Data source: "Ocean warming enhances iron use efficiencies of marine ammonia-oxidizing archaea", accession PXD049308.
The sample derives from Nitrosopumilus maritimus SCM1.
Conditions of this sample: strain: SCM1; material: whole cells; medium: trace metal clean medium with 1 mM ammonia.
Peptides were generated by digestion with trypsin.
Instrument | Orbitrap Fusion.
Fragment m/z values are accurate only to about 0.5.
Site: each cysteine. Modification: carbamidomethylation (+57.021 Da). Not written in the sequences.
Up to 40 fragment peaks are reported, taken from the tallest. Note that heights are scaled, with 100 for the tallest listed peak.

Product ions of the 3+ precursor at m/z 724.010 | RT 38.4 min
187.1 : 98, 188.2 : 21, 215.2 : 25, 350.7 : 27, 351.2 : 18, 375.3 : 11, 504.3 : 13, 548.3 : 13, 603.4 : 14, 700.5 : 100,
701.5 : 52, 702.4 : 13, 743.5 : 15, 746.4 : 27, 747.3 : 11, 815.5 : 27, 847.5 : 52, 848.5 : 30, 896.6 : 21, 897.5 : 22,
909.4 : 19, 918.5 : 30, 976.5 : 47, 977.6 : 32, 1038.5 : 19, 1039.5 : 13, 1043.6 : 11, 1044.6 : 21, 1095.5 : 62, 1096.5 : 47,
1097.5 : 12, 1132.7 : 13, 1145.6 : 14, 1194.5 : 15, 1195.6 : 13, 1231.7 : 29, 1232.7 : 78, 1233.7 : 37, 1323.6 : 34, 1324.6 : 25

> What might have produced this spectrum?
DRPDFDYEGVEFPVEISR (0.99)

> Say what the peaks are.
y3 at 375.3, y4 at 504.3, y5 at 603.4, y6 at 700.5, y6^2 at 350.7, y7 at 847.5, y8 at 976.5, y10 at 1132.7, b6 at 746.4, b7 at 909.4, b8 at 1038.5, b9 at 1095.5, b9^2 at 548.3, b10 at 1194.5, b11 at 1323.6, y6 isotope at 701.5, b6 isotope at 747.3, y7 isotope at 848.5, y8 isotope at 977.6, b8 isotope at 1039.5, b9 isotope at 1096.5, b10 isotope at 1195.6, b11 isotope at 1324.6

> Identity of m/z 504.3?
The peak at m/z 504.3 belongs to y4, i.e. the last 4 residues (EISR), charge 1+.

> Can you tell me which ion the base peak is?
m/z 700.5 represents y6, namely the last 6 residues (PVEISR), charge 1+.

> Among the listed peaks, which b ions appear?
b6, b7, b8, b9, b10 and b11.

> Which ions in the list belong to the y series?
y3, y4, y5, y6, y7, y8 and y10.